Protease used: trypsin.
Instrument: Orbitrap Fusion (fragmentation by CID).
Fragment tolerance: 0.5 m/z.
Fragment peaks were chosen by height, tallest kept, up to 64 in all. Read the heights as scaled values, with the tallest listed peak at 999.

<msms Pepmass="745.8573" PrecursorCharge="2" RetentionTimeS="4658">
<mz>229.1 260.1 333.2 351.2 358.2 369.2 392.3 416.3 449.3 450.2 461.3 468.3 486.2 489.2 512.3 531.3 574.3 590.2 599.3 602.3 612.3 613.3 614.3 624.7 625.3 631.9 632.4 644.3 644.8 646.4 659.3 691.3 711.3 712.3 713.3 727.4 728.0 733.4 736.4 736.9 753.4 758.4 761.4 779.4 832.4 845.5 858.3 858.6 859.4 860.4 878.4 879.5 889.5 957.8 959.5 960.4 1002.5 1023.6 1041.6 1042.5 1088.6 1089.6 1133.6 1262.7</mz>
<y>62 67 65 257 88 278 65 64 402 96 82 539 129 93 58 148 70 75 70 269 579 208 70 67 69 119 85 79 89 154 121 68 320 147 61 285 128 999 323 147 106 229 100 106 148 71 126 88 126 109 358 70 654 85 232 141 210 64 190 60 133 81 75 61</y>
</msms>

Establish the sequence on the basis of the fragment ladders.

For precursor m/z 745.8573 and charge 2+: neutral mass 1489.700 Da.

y fragments, read from the C-terminus, starting with one water and one proton (19.018):
y? 416.3: +397.3 = a gap, not read here
y? 531.3: +115.0 = D
y? 646.4: +115.1 = D
y? 733.4: +87.0 = S
y? 832.4: +99.0 = V
y? 889.5: +57.1 = G
y? 1002.5: +113.0 = L/I
y? 1133.6: +131.1 = M
y? 1262.7: +129.1 = E
Between the last y ion and the whole peptide (MH+): 228.0 = maybe D + L/I, or E + V, or M + P, or N + N; order not shown

b ladder from the N-terminus, baseline proton = 1.007:
b2 229.1: +228.1 = maybe D + L/I, or E + V, or M + P, or N + N; order not shown
b3 358.2: +129.1 = E
b4 489.2: +131.0 = M
b5 602.3: +113.1 = L/I
b6 659.3: +57.0 = G
b7 758.4: +99.1 = V
b8 845.5: +87.1 = S

Together the steps give [228.1]EMLGVSDD[397.3], with each open stretch written as its mass. Any L could be I.

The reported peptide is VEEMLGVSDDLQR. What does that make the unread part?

228.1 Da is VE, whose residues add up to 228.111.
397.3 Da is LQR, whose residues add up to 397.244.
Whole peptide: calculated 1489.708 Da, measured 1489.700.

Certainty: 0.99
Annotated peaks: {"416.3": "y3 +LQR", "531.3": "y4 +D", "646.4": "y5 +D", "733.4": "y6 +S", "832.4": "y7 +V", "889.5": "y8 +G", "1002.5": "y9 +L", "1133.6": "y10 +M", "1262.7": "y11 +E", "631.9": "y11^2", "229.1": "b2 +VE", "358.2": "b3 +E", "489.2": "b4 +M", "602.3": "b5 +L", "659.3": "b6 +G", "758.4": "b7 +V", "845.5": "b8 +S", "461.3": "a4", "574.3": "a5", "736.4": "precursor-18^2"}